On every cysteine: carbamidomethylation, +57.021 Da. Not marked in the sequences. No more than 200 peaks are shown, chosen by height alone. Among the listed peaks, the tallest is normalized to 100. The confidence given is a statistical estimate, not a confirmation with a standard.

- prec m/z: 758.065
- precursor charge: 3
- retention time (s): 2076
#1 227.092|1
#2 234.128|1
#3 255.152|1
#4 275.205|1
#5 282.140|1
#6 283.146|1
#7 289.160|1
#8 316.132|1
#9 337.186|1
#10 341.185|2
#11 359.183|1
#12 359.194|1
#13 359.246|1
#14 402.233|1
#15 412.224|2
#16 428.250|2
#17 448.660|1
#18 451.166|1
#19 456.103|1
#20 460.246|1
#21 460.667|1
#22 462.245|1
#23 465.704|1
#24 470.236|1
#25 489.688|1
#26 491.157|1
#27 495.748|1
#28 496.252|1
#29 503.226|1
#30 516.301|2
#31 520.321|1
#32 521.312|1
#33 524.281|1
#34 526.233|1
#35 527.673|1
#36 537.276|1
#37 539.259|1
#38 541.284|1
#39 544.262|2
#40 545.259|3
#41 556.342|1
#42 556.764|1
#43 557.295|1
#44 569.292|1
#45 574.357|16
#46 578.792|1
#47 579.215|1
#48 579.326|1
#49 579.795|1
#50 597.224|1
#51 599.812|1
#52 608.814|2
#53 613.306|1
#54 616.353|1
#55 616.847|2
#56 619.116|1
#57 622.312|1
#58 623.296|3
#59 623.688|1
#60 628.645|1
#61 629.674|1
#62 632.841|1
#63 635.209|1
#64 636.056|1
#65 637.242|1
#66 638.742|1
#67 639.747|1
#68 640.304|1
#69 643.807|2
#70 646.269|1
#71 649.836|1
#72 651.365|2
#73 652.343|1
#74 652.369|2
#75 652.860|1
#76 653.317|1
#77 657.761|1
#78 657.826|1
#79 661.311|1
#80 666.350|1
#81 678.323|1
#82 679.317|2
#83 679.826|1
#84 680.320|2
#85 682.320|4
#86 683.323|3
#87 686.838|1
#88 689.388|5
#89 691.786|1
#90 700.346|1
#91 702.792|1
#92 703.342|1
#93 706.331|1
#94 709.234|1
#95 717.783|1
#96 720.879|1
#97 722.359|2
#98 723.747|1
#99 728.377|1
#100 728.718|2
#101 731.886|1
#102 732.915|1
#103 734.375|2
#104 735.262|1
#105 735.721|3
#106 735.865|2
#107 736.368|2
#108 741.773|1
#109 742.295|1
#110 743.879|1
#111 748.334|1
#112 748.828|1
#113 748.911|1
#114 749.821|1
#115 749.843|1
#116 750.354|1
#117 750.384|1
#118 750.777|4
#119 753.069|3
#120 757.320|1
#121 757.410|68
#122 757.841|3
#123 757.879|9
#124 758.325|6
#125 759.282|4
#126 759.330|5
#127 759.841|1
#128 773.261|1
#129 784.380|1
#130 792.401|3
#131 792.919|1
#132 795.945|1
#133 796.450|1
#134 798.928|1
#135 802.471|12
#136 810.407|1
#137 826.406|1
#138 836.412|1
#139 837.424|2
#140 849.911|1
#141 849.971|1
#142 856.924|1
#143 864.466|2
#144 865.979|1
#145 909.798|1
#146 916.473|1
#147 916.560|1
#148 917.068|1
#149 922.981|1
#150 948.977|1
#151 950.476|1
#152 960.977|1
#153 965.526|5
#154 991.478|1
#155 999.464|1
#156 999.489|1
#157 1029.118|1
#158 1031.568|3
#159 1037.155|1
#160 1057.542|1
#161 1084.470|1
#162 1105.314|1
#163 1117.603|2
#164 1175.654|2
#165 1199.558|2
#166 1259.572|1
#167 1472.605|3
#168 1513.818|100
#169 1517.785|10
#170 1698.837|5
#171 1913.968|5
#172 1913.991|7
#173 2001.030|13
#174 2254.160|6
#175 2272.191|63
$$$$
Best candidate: ASLSADHKPTFSDLLDPTTKK, 99%
Molecular formula: C100H162N26O34 | Explained intensity: 31% | Protein match: Glucose/fructose transport protein (CCNA_00857, A0A0H3C6H3) | Position in protein: 251-271
Assignments:
y2 +KK 275.205
y5 +PTT 574.357
y6 +D 689.388
y7 +L 802.471
y10 +SDL 1117.603
y11^2 +F 632.841
y13^2 +PT 731.886
y14^2 +K 795.945
y15^2 +H 864.466
y17 +AD 1913.991
y18 +S 2001.030
y19^2 +L 1057.542
b4 359.194
b6 +AD 545.259
b7 +H 682.320
b8 +K 810.407
b13^2 679.317
b14^2 +L 735.865
b15^2 +L 792.401
b16 +D 1698.837
b16^2 849.911
b18^2 +PT 948.977
b19^2 +T 999.489
y5-18 556.342
b4-18 341.185
b5-18 412.224
b10-17 991.478
b10-18^2 495.748
b11-18^2 569.292
b12-17^2 613.306
parent 2272.191
int(PTTK) 428.250
b10-18^2 iso1 496.252
b7 iso1 683.323
b14^2 iso1 736.368
y14^2 iso1 796.450

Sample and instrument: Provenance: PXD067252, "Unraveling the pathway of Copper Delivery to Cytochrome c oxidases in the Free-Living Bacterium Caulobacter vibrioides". This one is from Caulobacter vibrioides NA1000. Digestion enzyme: trypsin. Acquisition was done on timsTOF Pro.